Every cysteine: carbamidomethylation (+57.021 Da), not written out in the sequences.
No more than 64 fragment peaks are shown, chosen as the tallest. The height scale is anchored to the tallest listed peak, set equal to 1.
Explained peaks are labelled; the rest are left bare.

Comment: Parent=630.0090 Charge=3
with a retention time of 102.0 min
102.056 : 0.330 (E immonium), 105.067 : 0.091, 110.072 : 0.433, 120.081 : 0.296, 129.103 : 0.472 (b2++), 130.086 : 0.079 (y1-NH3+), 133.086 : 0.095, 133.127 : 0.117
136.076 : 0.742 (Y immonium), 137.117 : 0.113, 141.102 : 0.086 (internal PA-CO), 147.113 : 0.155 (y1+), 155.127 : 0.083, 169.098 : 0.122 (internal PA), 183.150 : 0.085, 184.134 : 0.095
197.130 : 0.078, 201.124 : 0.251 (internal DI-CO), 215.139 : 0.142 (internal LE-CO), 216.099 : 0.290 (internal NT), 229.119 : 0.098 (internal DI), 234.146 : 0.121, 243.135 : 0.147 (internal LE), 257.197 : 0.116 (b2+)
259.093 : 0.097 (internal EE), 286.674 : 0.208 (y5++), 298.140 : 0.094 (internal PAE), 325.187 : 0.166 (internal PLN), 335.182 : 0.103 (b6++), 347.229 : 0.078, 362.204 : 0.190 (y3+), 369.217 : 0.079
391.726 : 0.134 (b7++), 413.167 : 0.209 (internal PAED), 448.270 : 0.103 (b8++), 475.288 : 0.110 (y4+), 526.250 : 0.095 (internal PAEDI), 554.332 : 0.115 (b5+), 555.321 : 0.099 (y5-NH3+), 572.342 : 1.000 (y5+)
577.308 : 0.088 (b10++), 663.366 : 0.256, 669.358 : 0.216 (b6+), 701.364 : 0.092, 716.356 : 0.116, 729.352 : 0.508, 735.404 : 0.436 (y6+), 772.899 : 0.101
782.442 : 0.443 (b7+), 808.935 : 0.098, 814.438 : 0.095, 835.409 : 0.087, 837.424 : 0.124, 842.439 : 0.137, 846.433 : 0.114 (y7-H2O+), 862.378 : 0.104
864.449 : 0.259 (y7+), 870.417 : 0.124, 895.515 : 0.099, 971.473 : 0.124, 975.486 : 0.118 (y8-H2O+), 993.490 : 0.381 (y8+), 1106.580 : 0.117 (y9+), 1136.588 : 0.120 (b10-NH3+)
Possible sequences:
1) KKPAEDILEEYPLNTK: high
Modified residues: none
Molecular formula: C85H138N20O28
Calculated mass: 1886.9989 Da
Share of listed intensity explained: 68%
Protein's organism: Homo sapiens
Observed mass: 1887.005 Da
Order not fixed by the main ion series: P3-E5, N14-T15

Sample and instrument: Source organism: Homo sapiens. Proteins were proteolysed with trypsin. Ion dissociation was performed by HCD.